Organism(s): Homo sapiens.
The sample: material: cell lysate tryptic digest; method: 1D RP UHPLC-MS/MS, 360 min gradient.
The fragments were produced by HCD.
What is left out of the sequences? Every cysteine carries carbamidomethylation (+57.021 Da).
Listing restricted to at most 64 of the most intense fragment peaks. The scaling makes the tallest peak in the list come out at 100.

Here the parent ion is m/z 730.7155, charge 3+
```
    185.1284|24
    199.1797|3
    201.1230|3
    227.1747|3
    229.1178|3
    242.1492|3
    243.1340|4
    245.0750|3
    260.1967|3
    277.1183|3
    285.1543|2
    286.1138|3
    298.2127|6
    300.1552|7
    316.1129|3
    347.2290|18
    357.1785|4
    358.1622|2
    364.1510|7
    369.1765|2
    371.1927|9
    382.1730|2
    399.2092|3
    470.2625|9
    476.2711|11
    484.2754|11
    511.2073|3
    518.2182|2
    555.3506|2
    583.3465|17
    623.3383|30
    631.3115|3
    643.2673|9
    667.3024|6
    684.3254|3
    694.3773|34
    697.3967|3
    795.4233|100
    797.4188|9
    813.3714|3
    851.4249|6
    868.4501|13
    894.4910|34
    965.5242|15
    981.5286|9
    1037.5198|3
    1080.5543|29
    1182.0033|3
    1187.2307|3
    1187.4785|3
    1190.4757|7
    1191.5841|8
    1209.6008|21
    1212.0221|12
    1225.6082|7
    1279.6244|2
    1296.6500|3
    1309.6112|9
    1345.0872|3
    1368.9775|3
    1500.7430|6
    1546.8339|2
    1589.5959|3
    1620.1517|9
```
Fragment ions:
260.1967 y2 +IK
347.2290 y3 +S
476.2711 y4 +E
623.3383 y5 +F
694.3773 y6 +A
795.4233 y7 +T
894.4910 y8 +V
965.5242 y9 +A
1080.5543 y10 +D
1209.6008 y11 +E
185.1284 b2 +AI
298.2127 b3 +L
484.2754 b5 +DA
583.3465 b6 +V
868.4501 b9 +NGN
981.5286 b10 +I
1225.6082 b12 +ED
1296.6500 b13 +A
1191.5841 y11-H2O
851.4249 b9-NH3
1279.6244 b13-NH3
555.3506 a6
199.1797 int IL-CO
201.1230 int VT
227.1747 int IL
229.1178 int LD
243.1340 int IE
245.0750 int ED
277.1183 int FE
285.1543 int AVN
286.1138 int NGN
300.1552 int LDA
316.1129 int EDA
357.1785 int NIE
358.1622 int IED
364.1510 int FES
Likeliest peptide: AILDAVNGNIEDAVTAFESIK - 0.99
Elemental formula: C96H156N24O34
Theoretical neutral mass: 2189.1216 Da
Measured neutral mass: 2189.125 Da
Order not fixed by the main ion series: A1-I2, D4-A5, N7-N9, I20-K21